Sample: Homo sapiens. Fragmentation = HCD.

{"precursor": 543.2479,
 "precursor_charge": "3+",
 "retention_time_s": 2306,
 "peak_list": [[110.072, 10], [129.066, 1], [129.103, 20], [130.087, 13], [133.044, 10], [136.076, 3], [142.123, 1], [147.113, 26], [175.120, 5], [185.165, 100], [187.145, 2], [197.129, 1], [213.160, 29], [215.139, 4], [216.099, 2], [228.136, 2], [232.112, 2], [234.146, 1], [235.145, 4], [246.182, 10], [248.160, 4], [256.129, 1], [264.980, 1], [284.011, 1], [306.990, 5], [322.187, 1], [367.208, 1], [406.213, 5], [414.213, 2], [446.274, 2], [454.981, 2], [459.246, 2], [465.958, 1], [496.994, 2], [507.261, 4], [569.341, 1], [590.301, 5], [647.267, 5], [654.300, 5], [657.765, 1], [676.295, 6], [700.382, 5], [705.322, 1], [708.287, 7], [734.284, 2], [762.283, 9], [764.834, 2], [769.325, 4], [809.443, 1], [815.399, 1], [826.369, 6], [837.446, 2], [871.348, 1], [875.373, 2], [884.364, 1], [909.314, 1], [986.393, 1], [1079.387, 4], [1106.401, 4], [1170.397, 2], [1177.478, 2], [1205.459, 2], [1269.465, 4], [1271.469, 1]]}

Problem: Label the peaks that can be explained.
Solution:
ion	m/z
y1	147.113
y2	246.182
y3	406.213
y4	507.261
y5	654.300
y6	769.325
y10^2+	657.765
y11^2+	708.287
y12^2+	764.834
b2	213.160
y1-H2O	129.103
y1-NH3	130.087
y5-CH4SO	590.301
y6-CH4SO	705.322
y11-CH4SO^2+	676.295
a2	185.165
internal LT-CO	187.145
internal LT-H2O	197.129
internal LT	215.139
internal TN	216.099
imm. C(cam)	133.044

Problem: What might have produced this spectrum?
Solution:
  VLTNC[Carbamidomethyl]RDDM[Oxidation]TC[Carbamidomethyl]VK - 0.99

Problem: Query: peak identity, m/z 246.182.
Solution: The peak at m/z 246.182 comes from y2, that is, the last 2 residues (VK), charge 1+.

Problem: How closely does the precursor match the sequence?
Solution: The calculated value is m/z 543.2461, and the resulting error is +3.4 ppm.

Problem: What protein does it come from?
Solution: 4-trimethylaminobutyraldehyde dehydrogenase (ALDH9A1, P49189), residues 377 to 389.

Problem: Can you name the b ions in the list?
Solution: b2.